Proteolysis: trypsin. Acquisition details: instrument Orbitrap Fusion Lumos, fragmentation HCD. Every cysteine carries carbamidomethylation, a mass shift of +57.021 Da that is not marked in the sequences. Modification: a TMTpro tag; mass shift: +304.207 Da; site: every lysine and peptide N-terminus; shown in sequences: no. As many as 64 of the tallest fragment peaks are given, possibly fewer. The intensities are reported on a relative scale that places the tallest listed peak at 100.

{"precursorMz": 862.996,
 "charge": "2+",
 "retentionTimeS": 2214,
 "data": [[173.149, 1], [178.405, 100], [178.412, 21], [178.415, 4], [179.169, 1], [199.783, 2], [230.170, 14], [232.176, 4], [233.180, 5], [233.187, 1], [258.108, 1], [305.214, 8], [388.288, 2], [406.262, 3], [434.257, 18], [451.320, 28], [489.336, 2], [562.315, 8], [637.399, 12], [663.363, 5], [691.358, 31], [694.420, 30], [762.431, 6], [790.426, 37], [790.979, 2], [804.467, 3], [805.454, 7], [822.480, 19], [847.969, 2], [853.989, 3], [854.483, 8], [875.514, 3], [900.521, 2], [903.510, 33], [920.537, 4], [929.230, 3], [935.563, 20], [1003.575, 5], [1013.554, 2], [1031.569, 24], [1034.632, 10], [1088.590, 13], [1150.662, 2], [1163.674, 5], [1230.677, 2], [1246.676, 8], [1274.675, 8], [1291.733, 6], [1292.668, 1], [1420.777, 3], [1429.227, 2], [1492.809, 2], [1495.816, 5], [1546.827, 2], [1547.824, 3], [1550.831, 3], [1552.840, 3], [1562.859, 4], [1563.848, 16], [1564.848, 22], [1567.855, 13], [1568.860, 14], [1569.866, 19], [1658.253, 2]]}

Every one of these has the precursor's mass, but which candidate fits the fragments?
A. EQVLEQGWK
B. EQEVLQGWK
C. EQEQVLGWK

Choice B, EQEVLQGWK. Totals of matched b and y ions: 12 for A, 16 for B and 12 for C.

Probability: 99%
Assigned peaks: 451.320 y1, 637.399 y2, 694.420 y3, 822.480 y4, 935.563 y5, 1034.632 y6, 1163.674 y7, 1291.733 y8, 434.257 b1, 562.315 b2, 691.358 b3, 790.426 b4, 903.510 b5, 1031.569 b6, 1088.590 b7, 1274.675 b8, 804.467 y4-H2O, 805.454 y4-NH3, 1013.554 b6-H2O, 406.262 a1, 663.363 a3, 762.431 a4, 875.514 a5, 1003.575 a6, 1246.676 a8, 853.989 prec-H2O++, 854.483 prec-NH3++, 258.108 internal-QE, 305.214 tag ion